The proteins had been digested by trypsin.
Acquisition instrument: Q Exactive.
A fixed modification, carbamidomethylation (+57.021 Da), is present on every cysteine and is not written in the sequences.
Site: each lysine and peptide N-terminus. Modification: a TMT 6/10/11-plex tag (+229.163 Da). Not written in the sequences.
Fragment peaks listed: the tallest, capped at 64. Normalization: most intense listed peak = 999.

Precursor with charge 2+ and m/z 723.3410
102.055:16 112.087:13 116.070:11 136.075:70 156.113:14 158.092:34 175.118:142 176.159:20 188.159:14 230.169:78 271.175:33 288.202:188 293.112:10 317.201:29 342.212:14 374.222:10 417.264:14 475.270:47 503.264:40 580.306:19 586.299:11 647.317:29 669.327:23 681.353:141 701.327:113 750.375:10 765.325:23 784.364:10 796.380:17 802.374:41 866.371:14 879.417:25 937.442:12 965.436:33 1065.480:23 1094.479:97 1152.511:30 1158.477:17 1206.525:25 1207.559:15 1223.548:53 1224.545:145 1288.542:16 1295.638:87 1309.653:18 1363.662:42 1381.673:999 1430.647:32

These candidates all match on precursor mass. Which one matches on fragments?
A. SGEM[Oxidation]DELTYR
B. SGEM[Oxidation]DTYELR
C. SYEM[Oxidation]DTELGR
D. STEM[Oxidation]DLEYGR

Selected: B, SGEM[Oxidation]DTYELR. Matched b and y ions per candidate: 7 for A, 11 for B, 2 for C and 2 for D.

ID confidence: confident, 99%
Matched peaks:
m/z 102.055: immonium E
m/z 112.087: immonium R-NH3
m/z 136.075: immonium Y
m/z 158.092: y1-NH3
m/z 175.118: y1
m/z 230.169: whole tag
m/z 271.175: y2-NH3
m/z 288.202: y2
m/z 317.201: b1
m/z 374.222: b2
m/z 475.270: a3
m/z 503.264: b3
m/z 580.306: y4
m/z 586.299: b4-CH4SO
m/z 681.353: y5
m/z 701.327: b5-CH4SO
m/z 765.325: b5
m/z 796.380: y6
m/z 802.374: b6-CH4SO
m/z 866.371: b6
m/z 879.417: y7-CH4SO
m/z 965.436: b7-CH4SO
m/z 1065.480: y9-CH4SO
m/z 1094.479: b8-CH4SO
m/z 1158.477: b8
m/z 1207.559: b9-CH4SO